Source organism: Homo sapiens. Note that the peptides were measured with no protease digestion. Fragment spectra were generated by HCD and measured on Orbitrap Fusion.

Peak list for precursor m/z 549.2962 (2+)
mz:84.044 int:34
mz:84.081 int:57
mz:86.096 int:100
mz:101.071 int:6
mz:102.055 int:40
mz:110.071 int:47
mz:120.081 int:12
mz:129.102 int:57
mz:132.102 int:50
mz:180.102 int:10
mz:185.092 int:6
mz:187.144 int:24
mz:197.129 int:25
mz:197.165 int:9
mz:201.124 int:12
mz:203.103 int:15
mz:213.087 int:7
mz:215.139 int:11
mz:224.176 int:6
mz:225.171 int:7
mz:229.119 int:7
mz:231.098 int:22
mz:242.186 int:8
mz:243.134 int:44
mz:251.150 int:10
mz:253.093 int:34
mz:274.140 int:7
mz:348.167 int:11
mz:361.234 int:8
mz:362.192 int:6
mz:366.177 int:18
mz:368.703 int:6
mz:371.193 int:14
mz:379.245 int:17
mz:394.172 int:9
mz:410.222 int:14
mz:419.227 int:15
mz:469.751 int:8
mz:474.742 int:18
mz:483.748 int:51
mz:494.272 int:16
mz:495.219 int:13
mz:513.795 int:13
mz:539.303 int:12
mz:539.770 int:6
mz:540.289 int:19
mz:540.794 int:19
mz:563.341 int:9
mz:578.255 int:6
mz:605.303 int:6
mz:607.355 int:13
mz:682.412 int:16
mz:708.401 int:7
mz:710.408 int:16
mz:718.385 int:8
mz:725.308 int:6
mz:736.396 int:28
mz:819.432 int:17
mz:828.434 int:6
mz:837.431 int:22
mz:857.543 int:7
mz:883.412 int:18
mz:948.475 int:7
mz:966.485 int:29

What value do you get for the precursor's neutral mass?
Neutral mass: 1096.578 Da; formula: (m/z − 1.00728) × 2.

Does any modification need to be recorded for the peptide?
No modifications to list.

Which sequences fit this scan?
KIHDLETEL - 99%

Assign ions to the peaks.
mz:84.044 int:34 [immonium E-H2O]
mz:84.081 int:57 [immonium K-NH3]
mz:86.096 int:100 [immonium L/I]
mz:101.071 int:6 [?]
mz:102.055 int:40 [immonium E]
mz:110.071 int:47 [immonium H]
mz:120.081 int:12 [?]
mz:129.102 int:57 [?]
mz:132.102 int:50 [y1+]
mz:180.102 int:10 [?]
mz:185.092 int:6 [?]
mz:187.144 int:24 [?]
mz:197.129 int:25 [?]
mz:197.165 int:9 [?]
mz:201.124 int:12 [internal DL-CO]
mz:203.103 int:15 [internal ET-CO]
mz:213.087 int:7 [internal ET-H2O]
mz:215.139 int:11 [?]
mz:224.176 int:6 [b2-H2O+]
mz:225.171 int:7 [?]
mz:229.119 int:7 [internal DL]
mz:231.098 int:22 [internal ET]
mz:242.186 int:8 [b2+]
mz:243.134 int:44 [y2-H2O+]
mz:251.150 int:10 [internal IH]
mz:253.093 int:34 [internal HD]
mz:274.140 int:7 [?]
mz:348.167 int:11 [?]
mz:361.234 int:8 [b3-H2O+]
mz:362.192 int:6 [y3+]
mz:366.177 int:18 [internal IHD]
mz:368.703 int:6 [b6++]
mz:371.193 int:14 [?]
mz:379.245 int:17 [b3+]
mz:394.172 int:9 [?]
mz:410.222 int:14 [b7-H2O++]
mz:419.227 int:15 [b7++]
mz:469.751 int:8 [?]
mz:474.742 int:18 [b8-H2O++]
mz:483.748 int:51 [b8++]
mz:494.272 int:16 [b4+]
mz:495.219 int:13 [internal HDLE]
mz:513.795 int:13 [?]
mz:539.303 int:12 [?]
mz:539.770 int:6 [?]
mz:540.289 int:19 [precursor-H2O++]
mz:540.794 int:19 [precursor-H2O++ 13C]
mz:563.341 int:9 [?]
mz:578.255 int:6 [?]
mz:605.303 int:6 [?]
mz:607.355 int:13 [b5+]
mz:682.412 int:16 [?]
mz:708.401 int:7 [a6+]
mz:710.408 int:16 [?]
mz:718.385 int:8 [b6-H2O+]
mz:725.308 int:6 [?]
mz:736.396 int:28 [b6+]
mz:819.432 int:17 [b7-H2O+]
mz:828.434 int:6 [?]
mz:837.431 int:22 [?]
mz:857.543 int:7 [?]
mz:883.412 int:18 [?]
mz:948.475 int:7 [b8-H2O+]
mz:966.485 int:29 [b8+]

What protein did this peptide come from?
CDK5 regulatory subunit-associated protein 2 (CDK5RAP2, Q96SN8), residues 1115 to 1123.

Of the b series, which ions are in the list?
b2, b3, b4, b5, b6, b7 and b8.

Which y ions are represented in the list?
y1 and y3.